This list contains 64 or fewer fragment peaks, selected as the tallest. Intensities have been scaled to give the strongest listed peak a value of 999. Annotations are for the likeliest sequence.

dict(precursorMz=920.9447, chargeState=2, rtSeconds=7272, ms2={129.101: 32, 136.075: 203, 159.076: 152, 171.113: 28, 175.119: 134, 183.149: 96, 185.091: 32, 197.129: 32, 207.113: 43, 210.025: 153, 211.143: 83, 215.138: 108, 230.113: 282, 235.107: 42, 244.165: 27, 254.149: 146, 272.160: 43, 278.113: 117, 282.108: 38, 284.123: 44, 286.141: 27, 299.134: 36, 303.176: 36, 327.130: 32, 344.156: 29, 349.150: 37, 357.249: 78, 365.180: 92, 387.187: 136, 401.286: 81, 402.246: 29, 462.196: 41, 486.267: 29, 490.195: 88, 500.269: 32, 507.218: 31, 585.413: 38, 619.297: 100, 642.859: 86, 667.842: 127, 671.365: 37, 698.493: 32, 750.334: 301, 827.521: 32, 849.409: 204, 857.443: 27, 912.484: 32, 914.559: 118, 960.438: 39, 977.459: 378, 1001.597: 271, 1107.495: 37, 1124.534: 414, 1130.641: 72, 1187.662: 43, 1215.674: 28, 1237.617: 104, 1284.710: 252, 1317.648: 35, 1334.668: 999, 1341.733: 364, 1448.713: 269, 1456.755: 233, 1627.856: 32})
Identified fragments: 175.119 [y1]; 303.176 [y2]; 402.246 [y3]; 619.297 [y5]; 750.334 [y6]; 849.409 [y7]; 977.459 [y8]; 1124.534 [y9]; 1237.617 [y10]; 1334.668 [y11]; 667.842 [y11++]; 1448.713 [y12]; 159.076 [b2]; 230.113 [b3]; 507.218 [b5]; 960.438 [y8-NH3]; 1107.495 [y9-NH3]; 1317.648 [y11-NH3]; 490.195 [b5-NH3]; 183.149 [int(PL-CO)]; 207.113 [int(AY-CO)]; 211.143 [int(PL)]; 235.107 [int(AY)]; 278.113 [int(YN)]; 349.150 [int(AYN)]; 486.267 [int(PLFQ)]; 136.075 [imm. Y]
Best candidate: SAAYNPLFQVMCNVQR
P(correct): 99%
Modified residues: none
Formula: C80H125N23O23S2
Mass error: -0.6 ppm
Matched intensity: 60%
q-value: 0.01
Neutral mass: 1839.875 Da

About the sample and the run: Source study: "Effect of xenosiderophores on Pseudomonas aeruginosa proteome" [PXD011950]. The material is from Pseudomonas aeruginosa PAO1. The study asks how Pseudomonas aeruginosa changes its proteome when it senses siderophores made by other microbes (xenosiderophores). PAO1 was grown under iron starvation with or without different xenosiderophores, and cell lysates were analysed by shotgun proteomics in biological triplicates. Recorded for this sample: strain: PAO1; material: cell lysate; medium: iron-starvation medium. Protease used: trypsin. Spectra were acquired on Q Exactive.